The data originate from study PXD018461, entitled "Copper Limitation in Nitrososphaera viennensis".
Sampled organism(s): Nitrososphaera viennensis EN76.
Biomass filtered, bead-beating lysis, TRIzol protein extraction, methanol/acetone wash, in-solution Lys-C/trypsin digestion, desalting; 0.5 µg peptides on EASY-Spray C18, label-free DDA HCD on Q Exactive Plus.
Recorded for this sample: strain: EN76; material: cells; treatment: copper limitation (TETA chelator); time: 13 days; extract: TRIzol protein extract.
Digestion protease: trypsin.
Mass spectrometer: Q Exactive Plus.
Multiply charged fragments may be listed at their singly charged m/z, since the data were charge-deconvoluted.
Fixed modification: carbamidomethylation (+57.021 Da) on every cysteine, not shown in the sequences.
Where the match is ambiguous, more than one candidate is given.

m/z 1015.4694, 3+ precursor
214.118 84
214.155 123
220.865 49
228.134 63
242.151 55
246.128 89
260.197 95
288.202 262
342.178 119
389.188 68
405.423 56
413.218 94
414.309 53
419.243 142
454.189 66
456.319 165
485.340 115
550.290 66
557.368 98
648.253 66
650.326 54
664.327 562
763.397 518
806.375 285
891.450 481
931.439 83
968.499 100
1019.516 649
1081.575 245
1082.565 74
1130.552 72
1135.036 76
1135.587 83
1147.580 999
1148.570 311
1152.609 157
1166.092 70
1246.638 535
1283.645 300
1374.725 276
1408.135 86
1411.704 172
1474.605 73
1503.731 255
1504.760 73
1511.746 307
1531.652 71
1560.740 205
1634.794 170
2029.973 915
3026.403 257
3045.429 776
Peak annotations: 931.44 = y7+, 1560.74 = y12+, 214.12 = b2+, 342.18 = b3+, 413.22 = b4+
Putative peptide: NVQATDMGPNEVLDAMRRDESYVFMR
Estimated probability: 0.60
Also possible: other [0.40]